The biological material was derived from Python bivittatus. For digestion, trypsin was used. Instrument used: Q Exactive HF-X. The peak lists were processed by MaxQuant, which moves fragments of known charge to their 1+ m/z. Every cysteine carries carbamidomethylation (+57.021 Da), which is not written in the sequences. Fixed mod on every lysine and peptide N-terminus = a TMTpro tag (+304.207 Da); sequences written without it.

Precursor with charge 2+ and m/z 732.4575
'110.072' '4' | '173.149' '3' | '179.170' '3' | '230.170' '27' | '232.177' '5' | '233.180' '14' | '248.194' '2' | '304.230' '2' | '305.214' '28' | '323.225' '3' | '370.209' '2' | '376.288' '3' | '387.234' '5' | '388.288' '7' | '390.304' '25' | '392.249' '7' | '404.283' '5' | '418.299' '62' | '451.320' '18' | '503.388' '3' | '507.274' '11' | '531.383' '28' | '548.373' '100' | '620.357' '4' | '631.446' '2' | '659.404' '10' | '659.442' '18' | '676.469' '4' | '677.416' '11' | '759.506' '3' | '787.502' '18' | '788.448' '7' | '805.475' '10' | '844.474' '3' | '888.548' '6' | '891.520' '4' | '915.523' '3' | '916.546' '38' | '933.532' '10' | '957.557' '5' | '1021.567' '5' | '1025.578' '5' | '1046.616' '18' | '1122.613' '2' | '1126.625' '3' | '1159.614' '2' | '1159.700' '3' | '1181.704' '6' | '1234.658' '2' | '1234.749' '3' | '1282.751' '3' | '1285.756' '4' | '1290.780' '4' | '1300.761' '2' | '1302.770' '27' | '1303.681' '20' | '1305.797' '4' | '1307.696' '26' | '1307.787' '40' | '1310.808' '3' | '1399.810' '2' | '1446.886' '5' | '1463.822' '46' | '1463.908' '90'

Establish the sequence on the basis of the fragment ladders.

For precursor m/z 732.4575 and charge 2+: neutral mass 1462.900 Da.

Here is the y series, read from the C-terminus and starting from water plus a proton (19.018):
y1 451.320: +432.302 = K(+304.21)
y2 548.373: +97.053 = P
y3 677.416: +129.043 = E
y4 805.475: +128.059 = Q
y5 933.532: +128.057 = Q
y6 1046.616: +113.084 = L/I
From the final y ion to the whole peptide (MH+): 417.29 = L/I with the terminal +304.21

b-ion ladder, read starting at the N-terminus, from a single proton (1.007):
b1 418.299: +417.292 = L/I with the terminal +304.21
b2 531.383: +113.084 = L/I
b3 659.442: +128.059 = Q
b4 787.502: +128.060 = Q
b5 916.546: +129.044 = E
Going from the last b ion to the whole peptide (MH+ minus water): 529.35 = a gap that may be K(+304.21) + P (this step gives no order)

It matches IIQQEPK, which is 1462.900 Da by calculation. Telling L from I takes more than these masses.

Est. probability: 99%
Labelled peaks: y1 451.320; y2 548.373; y3 677.416; y4 805.475; y5 933.532; y6 1046.616; b1 418.299; b2 531.383; b3 659.442; b4 787.502; b5 916.546; y3-H2O 659.404; y4-NH3 788.448; y5-H2O 915.523; a1 390.304; a2 503.388; a3 631.446; a4 759.506; a5 888.548; precursor 1463.908; int IQQ 370.209; whole tag 305.214